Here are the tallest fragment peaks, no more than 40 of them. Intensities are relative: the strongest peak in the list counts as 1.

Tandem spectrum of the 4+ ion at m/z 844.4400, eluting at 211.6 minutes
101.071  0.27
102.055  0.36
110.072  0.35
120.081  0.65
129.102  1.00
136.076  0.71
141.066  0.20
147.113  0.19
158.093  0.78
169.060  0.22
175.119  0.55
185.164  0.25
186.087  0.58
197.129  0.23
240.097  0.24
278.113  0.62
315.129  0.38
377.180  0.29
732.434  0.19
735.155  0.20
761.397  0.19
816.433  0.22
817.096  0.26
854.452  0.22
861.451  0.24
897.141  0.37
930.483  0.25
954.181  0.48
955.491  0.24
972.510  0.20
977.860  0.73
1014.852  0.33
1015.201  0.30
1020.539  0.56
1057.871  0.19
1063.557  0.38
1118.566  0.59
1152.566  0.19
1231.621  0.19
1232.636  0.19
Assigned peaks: imm(Q) (101.07), imm(E) (102.06), imm(Y) (136.08), a2 (158.09), b2-NH3 (169.06), y1 (175.12), b2 (186.09), b3 (315.13), y11^2 (761.40), y19^3 (816.43), y13^2 (861.45), y22^3 (930.48), y23^3 (954.18), y24^3 (977.86), y25^3 (1020.54), y26^3 (1063.56), b21-H2O^2 (1231.62)
Shortlist:
#1 NAEQAATQLKVQLQEAERRWEEVQSYIR via the M+1 peak 0.90
Intensity explained: 49% | Source protein: Kinectin (KTN1, Q86UP2) | Organism: Homo sapiens

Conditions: The sample originates from Homo sapiens. Sample details: material: peripheral blood mononuclear cells; treatment: inflammatory stimulation plus dexamethasone; extract: nuclear proteins; method: Q Exactive LC-MS/MS. enzyme=trypsin. Peptides were fragmented with HCD.